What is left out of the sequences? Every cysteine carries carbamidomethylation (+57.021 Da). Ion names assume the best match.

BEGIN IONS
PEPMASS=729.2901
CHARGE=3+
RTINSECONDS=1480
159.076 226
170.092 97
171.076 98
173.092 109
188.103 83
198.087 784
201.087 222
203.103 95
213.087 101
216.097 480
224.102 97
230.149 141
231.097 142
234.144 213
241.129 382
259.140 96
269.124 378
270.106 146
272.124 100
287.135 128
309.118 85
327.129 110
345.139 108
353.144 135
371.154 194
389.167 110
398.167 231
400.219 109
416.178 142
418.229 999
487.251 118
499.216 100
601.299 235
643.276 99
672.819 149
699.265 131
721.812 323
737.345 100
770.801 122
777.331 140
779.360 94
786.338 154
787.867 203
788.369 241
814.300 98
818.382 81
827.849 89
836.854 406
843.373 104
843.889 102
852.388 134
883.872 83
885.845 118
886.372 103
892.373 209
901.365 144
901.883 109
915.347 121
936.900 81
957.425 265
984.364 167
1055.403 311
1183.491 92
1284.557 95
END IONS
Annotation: 234.144 -> y2 +SK, 418.229 -> y4 +PS, 699.265 -> y6 +NS(ph), 814.300 -> y7 +D, 915.347 -> y8 +T, 770.801 -> y14 2+, 885.845 -> y16 2+ +TE, 216.097 -> b3 +AGS, 287.135 -> b4 +A, 416.178 -> b5 +E, 400.219 -> y4-H2O, 487.251 -> y5-H3PO4, 601.299 -> y6-H3PO4, 984.364 -> y9-H3PO4, 1055.403 -> y10-H3PO4, 1183.491 -> y11-H3PO4, 1284.557 -> y12-H3PO4, 721.812 -> y14-H3PO4 2+, 836.854 -> y16-H3PO4 2+, 936.900 -> y18-H3PO4 2+, 198.087 -> b3-H2O, 269.124 -> b4-H2O, 398.167 -> b5-H2O, 499.216 -> b6-H2O, 188.103 -> a3, 259.140 -> a4, 159.076 -> int SA, 173.092 -> int AT, 201.087 -> int AE, 203.103 -> int ET-CO, 213.087 -> int ET-H2O, 230.149 -> int TK, 231.097 -> int ET, 272.124 -> int PSS, 345.139 -> int GSAE, 389.167 -> int SAET
Ranked matches:
#1 AGSAETESATKAS(ph)TDNS(ph)PSSK (95%)
Theoretical neutral mass: 2184.8461 Da
Precursor mass error: +1.1 ppm
Intensity explained: 66%
Bonds covered: 9 of 20
Order taken from the database: A1-S3, T6-E7, S8-S13, N16-S17, P18-S19, S20-K21

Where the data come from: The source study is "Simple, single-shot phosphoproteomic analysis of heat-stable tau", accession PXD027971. Organisms in this study: Macaca mulatta and Rattus norvegicus. Experimental condition: material: dorsolateral prefrontal cortex; time: 7 years of age; age group: young; extract: heat-stable fraction, TiO2 phosphopeptide enrichment. Digestion enzyme: trypsin. The instrument used was Q Exactive.